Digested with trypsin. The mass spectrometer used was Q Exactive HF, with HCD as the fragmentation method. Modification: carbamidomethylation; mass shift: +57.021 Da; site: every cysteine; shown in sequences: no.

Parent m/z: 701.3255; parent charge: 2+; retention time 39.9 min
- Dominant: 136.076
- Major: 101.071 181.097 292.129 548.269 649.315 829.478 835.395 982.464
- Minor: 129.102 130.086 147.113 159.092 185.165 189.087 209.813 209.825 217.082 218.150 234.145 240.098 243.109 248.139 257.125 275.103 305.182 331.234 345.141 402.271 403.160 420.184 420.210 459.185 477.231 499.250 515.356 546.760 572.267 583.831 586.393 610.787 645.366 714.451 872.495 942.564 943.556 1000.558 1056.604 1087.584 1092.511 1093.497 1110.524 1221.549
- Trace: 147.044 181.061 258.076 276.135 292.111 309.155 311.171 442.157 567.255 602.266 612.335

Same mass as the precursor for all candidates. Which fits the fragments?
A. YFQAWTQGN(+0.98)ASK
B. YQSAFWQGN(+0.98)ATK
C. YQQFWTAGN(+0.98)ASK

C fits best. Count of matched b and y ions: 5 for A, 3 for B and 13 for C.

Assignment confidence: 0.99
Peak annotations:
m/z 136.076: imm(Y)
m/z 292.129: b2
m/z 835.395: y8
m/z 982.464: y9
m/z 649.315: y7
m/z 101.071: imm(Q)
m/z 548.269: y6
m/z 477.231: y5
m/z 1093.497: y10-NH3
m/z 1110.524: y10
m/z 305.182: y3
m/z 420.184: b3
m/z 275.103: b2-NH3
m/z 147.113: y1
m/z 234.145: y2
m/z 345.141: int TAGN(+0.98)
m/z 129.102: y1-H2O
m/z 159.092: imm(W)
m/z 546.760: y10-H2O++
m/z 420.210: y4
m/z 130.086: y1-NH3
m/z 1092.511: y10-H2O
m/z 610.787: y11-H2O++
m/z 257.125: int QQ
m/z 248.139: int QF-CO
m/z 403.160: b3-NH3
m/z 1221.549: y11-NH3
m/z 567.255: b4
m/z 276.135: int QF